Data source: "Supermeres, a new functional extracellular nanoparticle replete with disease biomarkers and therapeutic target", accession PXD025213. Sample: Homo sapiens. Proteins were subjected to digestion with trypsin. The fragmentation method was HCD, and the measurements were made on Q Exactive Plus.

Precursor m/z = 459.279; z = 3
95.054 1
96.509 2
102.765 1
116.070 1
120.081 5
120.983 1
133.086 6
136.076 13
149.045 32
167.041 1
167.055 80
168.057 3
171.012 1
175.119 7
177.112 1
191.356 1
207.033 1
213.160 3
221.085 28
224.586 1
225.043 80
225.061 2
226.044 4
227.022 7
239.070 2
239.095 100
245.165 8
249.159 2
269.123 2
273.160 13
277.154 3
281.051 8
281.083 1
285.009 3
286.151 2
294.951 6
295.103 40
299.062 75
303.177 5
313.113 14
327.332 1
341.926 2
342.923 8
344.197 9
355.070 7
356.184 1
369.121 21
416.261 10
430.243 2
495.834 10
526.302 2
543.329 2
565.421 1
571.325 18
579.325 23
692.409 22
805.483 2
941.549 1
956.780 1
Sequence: [Delta:H(2)C(2)]-VFANILLYIQR, probability 85%
PTMs: an acetaldehyde adduct on the N-terminus; Monoisotopic mass: 1374.8024 Da; Matched intensity: 19%; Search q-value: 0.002; Source protein: Eukaryotic translation initiation factor 3 subunit L (EIF3L, Q9Y262); Protein positions: 335-345; Protein's organism: Homo sapiens
Annotation:
579.325 y4+
692.409 y5+
571.325 b5+
136.076 Y immonium
273.160 b2+
416.261 y3+
344.197 b3+
245.165 a2+
175.119 y1+
303.177 y2+
120.081 F immonium
543.329 a5+
286.151 y2-NH3+